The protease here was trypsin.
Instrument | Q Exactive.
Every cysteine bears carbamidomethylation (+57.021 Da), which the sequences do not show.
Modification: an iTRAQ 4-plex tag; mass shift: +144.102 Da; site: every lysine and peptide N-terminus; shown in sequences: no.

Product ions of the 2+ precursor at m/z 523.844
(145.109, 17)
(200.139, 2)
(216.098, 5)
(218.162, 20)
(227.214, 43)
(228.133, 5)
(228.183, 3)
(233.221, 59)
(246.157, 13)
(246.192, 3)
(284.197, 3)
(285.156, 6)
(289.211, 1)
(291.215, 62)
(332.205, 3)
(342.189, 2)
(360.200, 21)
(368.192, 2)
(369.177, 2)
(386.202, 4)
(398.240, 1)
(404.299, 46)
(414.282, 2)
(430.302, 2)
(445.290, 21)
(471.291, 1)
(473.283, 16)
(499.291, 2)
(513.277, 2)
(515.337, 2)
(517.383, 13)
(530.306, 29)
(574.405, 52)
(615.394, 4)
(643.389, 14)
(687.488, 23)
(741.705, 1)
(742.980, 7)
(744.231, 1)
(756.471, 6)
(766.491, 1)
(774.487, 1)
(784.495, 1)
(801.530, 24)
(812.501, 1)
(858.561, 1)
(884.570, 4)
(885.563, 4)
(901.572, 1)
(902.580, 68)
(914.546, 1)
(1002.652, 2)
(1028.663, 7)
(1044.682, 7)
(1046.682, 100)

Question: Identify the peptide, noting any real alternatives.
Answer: TNLGLLK
Probability: 0.99
Could also be: none in contention

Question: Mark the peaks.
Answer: 145.109 tag ion, 200.139 internal NL-CO, 218.162 a(1), 228.133 internal NL, 246.157 b(1), 284.197 internal LGL, 285.156 internal NLG, 291.215 y(1), 332.205 a(2), 342.189 b(2)-H2O, 360.200 b(2), 398.240 internal NLGL, 404.299 y(2), 445.290 a(3), 473.283 b(3), 513.277 b(4)-NH3, 517.383 y(3), 530.306 b(4), 574.405 y(4), 615.394 a(5), 643.389 b(5), 687.488 y(5), 756.471 b(6), 801.530 y(6), 1046.682 precursor

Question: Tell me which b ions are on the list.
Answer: b1, b2, b3, b4, b5 and b6.